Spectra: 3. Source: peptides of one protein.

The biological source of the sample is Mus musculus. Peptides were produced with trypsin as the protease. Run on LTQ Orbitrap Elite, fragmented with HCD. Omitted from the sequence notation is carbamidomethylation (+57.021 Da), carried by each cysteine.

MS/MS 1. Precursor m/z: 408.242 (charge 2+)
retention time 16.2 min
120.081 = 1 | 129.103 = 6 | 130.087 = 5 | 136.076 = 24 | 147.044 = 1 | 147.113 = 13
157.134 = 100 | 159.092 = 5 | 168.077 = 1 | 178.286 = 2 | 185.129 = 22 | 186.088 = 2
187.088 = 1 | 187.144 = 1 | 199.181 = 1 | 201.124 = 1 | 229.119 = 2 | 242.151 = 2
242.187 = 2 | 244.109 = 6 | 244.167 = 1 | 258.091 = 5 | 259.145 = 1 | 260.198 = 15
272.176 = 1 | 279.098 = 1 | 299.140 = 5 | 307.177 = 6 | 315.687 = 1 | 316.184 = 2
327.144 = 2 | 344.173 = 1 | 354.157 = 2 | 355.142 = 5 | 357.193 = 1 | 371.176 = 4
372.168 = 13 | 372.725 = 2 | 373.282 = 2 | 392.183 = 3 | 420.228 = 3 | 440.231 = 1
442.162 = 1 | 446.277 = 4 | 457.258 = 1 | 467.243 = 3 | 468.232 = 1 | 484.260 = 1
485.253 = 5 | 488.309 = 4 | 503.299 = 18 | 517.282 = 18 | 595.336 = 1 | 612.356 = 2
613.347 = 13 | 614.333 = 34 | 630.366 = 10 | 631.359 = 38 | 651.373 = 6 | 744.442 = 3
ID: AIQGWLK [99%]
Assignments:
120.081 = 1 = unassigned | 129.103 = 6 = y1-H2O | 130.087 = 5 = y1-NH3 | 136.076 = 24 = unassigned | 147.044 = 1 = unassigned | 147.113 = 13 = y1
157.134 = 100 = a2 | 159.092 = 5 = imm W | 168.077 = 1 = unassigned | 178.286 = 2 = unassigned | 185.129 = 22 = b2 | 186.088 = 2 = internal QG
187.088 = 1 = unassigned | 187.144 = 1 = unassigned | 199.181 = 1 = unassigned | 201.124 = 1 = unassigned | 229.119 = 2 = unassigned | 242.151 = 2 = internal IQ
242.187 = 2 = y2-H2O | 244.109 = 6 = internal GW | 244.167 = 1 = unassigned | 258.091 = 5 = unassigned | 259.145 = 1 = unassigned | 260.198 = 15 = y2
272.176 = 1 = unassigned | 279.098 = 1 = unassigned | 299.140 = 5 = unassigned | 307.177 = 6 = unassigned | 315.687 = 1 = unassigned | 316.184 = 2 = y5²⁺
327.144 = 2 = unassigned | 344.173 = 1 = unassigned | 354.157 = 2 = unassigned | 355.142 = 5 = unassigned | 357.193 = 1 = internal GWL | 371.176 = 4 = unassigned
372.168 = 13 = internal QGW | 372.725 = 2 = y6²⁺ | 373.282 = 2 = unassigned | 392.183 = 3 = unassigned | 420.228 = 3 = unassigned | 440.231 = 1 = unassigned
442.162 = 1 = unassigned | 446.277 = 4 = y3 | 457.258 = 1 = unassigned | 467.243 = 3 = unassigned | 468.232 = 1 = unassigned | 484.260 = 1 = unassigned
485.253 = 5 = internal IQGW | 488.309 = 4 = unassigned | 503.299 = 18 = y4 | 517.282 = 18 = unassigned | 595.336 = 1 = unassigned | 612.356 = 2 = unassigned
613.347 = 13 = unassigned | 614.333 = 34 = y5-NH3 | 630.366 = 10 = unassigned | 631.359 = 38 = y5 | 651.373 = 6 = unassigned | 744.442 = 3 = y6

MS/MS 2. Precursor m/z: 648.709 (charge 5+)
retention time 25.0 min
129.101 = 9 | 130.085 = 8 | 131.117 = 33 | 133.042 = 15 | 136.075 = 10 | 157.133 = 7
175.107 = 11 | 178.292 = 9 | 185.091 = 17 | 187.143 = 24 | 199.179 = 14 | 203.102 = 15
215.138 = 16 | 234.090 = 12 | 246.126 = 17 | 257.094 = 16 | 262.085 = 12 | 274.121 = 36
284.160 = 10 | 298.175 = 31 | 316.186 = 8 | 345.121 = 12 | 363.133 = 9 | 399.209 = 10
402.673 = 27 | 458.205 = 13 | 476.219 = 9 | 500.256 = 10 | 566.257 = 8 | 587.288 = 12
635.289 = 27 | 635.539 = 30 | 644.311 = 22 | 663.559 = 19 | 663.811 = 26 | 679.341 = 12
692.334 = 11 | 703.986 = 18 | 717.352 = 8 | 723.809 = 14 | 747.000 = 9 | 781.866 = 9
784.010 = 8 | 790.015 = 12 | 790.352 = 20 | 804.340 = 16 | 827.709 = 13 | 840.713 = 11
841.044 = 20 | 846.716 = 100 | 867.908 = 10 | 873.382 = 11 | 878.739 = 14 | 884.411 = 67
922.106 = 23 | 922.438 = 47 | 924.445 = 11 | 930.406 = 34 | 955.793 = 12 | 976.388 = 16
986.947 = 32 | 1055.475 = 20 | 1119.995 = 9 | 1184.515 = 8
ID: ICTTLIGLEEHLNALDRAAGDGDCGSTHSR [99%]
Assignments:
129.101 = 9 = unassigned | 130.085 = 8 = unassigned | 131.117 = 33 = unassigned | 133.042 = 15 = imm C(cam) | 136.075 = 10 = unassigned | 157.133 = 7 = unassigned
175.107 = 11 = internal TT-CO | 178.292 = 9 = unassigned | 185.091 = 17 = internal TT-H2O | 187.143 = 24 = internal TL-CO | 199.179 = 14 = unassigned | 203.102 = 15 = internal TT
215.138 = 16 = internal TL | 234.090 = 12 = internal CT-CO | 246.126 = 17 = a2 | 257.094 = 16 = unassigned | 262.085 = 12 = internal CT | 274.121 = 36 = b2
284.160 = 10 = unassigned | 298.175 = 31 = internal TTL-H2O | 316.186 = 8 = internal TTL | 345.121 = 12 = internal CTT-H2O | 363.133 = 9 = internal CTT | 399.209 = 10 = y3
402.673 = 27 = y7²⁺ | 458.205 = 13 = b4-H2O | 476.219 = 9 = b4 | 500.256 = 10 = y4 | 566.257 = 8 = unassigned | 587.288 = 12 = y5
635.289 = 27 = unassigned | 635.539 = 30 = unassigned | 644.311 = 22 = y6 | 663.559 = 19 = unassigned | 663.811 = 26 = unassigned | 679.341 = 12 = unassigned
692.334 = 11 = unassigned | 703.986 = 18 = y20³⁺ | 717.352 = 8 = unassigned | 723.809 = 14 = y14²⁺ | 747.000 = 9 = y21³⁺ | 781.866 = 9 = unassigned
784.010 = 8 = unassigned | 790.015 = 12 = y22³⁺ | 790.352 = 20 = y22³⁺+i | 804.340 = 16 = y7 | 827.709 = 13 = y23³⁺ | 840.713 = 11 = unassigned
841.044 = 20 = unassigned | 846.716 = 100 = y24³⁺ | 867.908 = 10 = unassigned | 873.382 = 11 = y17²⁺ | 878.739 = 14 = unassigned | 884.411 = 67 = y25³⁺
922.106 = 23 = y26³⁺ | 922.438 = 47 = y26³⁺+i | 924.445 = 11 = unassigned | 930.406 = 34 = y18²⁺ | 955.793 = 12 = y27³⁺ | 976.388 = 16 = y9
986.947 = 32 = y19²⁺ | 1055.475 = 20 = y20²⁺ | 1119.995 = 9 = y21²⁺ | 1184.515 = 8 = y22²⁺

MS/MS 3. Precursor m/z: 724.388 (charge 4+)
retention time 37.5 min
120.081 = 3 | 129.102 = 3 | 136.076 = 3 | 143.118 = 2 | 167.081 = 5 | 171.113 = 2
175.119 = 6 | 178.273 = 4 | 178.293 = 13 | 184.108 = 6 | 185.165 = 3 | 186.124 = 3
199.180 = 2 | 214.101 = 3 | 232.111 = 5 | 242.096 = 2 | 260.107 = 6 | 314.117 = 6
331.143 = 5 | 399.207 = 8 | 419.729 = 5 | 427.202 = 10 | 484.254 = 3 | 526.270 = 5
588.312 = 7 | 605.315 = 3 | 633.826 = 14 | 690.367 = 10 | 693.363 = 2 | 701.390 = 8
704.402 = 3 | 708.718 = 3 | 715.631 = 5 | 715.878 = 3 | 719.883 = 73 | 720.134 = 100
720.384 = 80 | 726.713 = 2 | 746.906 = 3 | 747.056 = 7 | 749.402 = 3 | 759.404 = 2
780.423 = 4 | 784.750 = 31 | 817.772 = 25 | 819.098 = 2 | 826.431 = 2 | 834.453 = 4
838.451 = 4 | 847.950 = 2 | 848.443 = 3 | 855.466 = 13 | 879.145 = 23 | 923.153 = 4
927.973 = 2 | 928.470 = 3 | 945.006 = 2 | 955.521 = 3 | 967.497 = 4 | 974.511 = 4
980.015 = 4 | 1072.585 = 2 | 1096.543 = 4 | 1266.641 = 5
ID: QMALVLDRICTTLIGLEEHLNALDR [99%]
Assignments:
120.081 = 3 = unassigned | 129.102 = 3 = unassigned | 136.076 = 3 = unassigned | 143.118 = 2 = internal IG-CO | 167.081 = 5 = unassigned | 171.113 = 2 = internal IG
175.119 = 6 = y1 | 178.273 = 4 = unassigned | 178.293 = 13 = unassigned | 184.108 = 6 = unassigned | 185.165 = 3 = unassigned | 186.124 = 3 = unassigned
199.180 = 2 = unassigned | 214.101 = 3 = unassigned | 232.111 = 5 = a2 | 242.096 = 2 = b2-H2O | 260.107 = 6 = b2 | 314.117 = 6 = b3-NH3
331.143 = 5 = b3 | 399.207 = 8 = unassigned | 419.729 = 5 = y7²⁺ | 427.202 = 10 = b4-NH3 | 484.254 = 3 = y8²⁺ | 526.270 = 5 = b5-NH3
588.312 = 7 = y5 | 605.315 = 3 = y10²⁺ | 633.826 = 14 = y11²⁺ | 690.367 = 10 = y12²⁺ | 693.363 = 2 = unassigned | 701.390 = 8 = y6
704.402 = 3 = unassigned | 708.718 = 3 = y18³⁺ | 715.631 = 5 = unassigned | 715.878 = 3 = unassigned | 719.883 = 73 = parent-H2O⁴⁺ | 720.134 = 100 = parent-NH3⁴⁺
720.384 = 80 = parent-NH3⁴⁺+i | 726.713 = 2 = unassigned | 746.906 = 3 = y13²⁺ | 747.056 = 7 = y19³⁺ | 749.402 = 3 = b13-H2O²⁺ | 759.404 = 2 = unassigned
780.423 = 4 = unassigned | 784.750 = 31 = y20³⁺ | 817.772 = 25 = y21³⁺ | 819.098 = 2 = unassigned | 826.431 = 2 = unassigned | 834.453 = 4 = b15-H2O²⁺
838.451 = 4 = y7 | 847.950 = 2 = y15²⁺ | 848.443 = 3 = unassigned | 855.466 = 13 = y22³⁺ | 879.145 = 23 = y23³⁺ | 923.153 = 4 = unassigned
927.973 = 2 = y16²⁺ | 928.470 = 3 = y16²⁺+i | 945.006 = 2 = unassigned | 955.521 = 3 = b17-H2O²⁺ | 967.497 = 4 = y8 | 974.511 = 4 = unassigned
980.015 = 4 = unassigned | 1072.585 = 2 = unassigned | 1096.543 = 4 = y9 | 1266.641 = 5 = y11

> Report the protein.
Triokinase/FMN cyclase (Tkfc, Q8VC30).

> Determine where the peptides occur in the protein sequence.
QMALVLDRICTTLIGLEEHLNALDR (373-397), ICTTLIGLEEHLNALDRAAGDGDCGSTHSR (381-410), AIQGWLK (414-420).

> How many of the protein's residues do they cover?
Coverage 8% (45/578 residues).